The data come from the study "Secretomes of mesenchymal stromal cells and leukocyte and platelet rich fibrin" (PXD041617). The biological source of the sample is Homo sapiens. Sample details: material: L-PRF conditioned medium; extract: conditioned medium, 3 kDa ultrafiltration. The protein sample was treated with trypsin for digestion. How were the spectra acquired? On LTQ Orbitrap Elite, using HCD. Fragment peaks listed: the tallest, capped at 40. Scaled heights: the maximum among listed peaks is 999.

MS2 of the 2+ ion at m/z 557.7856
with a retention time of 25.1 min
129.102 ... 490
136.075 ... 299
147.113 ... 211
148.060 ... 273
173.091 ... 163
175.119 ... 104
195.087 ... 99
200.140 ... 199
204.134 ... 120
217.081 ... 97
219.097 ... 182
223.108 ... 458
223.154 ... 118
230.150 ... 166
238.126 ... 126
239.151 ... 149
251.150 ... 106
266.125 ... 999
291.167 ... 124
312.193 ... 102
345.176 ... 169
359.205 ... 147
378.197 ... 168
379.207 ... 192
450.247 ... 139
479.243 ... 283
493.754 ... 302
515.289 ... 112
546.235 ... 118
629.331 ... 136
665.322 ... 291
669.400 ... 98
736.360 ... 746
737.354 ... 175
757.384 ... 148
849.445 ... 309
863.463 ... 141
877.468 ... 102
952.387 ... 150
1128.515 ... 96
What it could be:
* AGHIAWTSSGK [99%]
Precursor mass error: -0.1 ppm; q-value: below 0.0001; Protein's organism: Homo sapiens; Measured neutral mass: 1113.557 Da
Ion assignments: 129.102 = y1-18, 147.113 = y1, 195.087 = GH internal, 204.134 = y2, 223.154 = HI-28 internal, 238.126 = a3, 251.150 = HI internal, 266.125 = b3, 291.167 = y3, 378.197 = y4, 379.207 = b4, 450.247 = b5, 479.243 = y5, 493.754 = y9^2, 665.322 = y6, 736.360 = y7, 849.445 = y8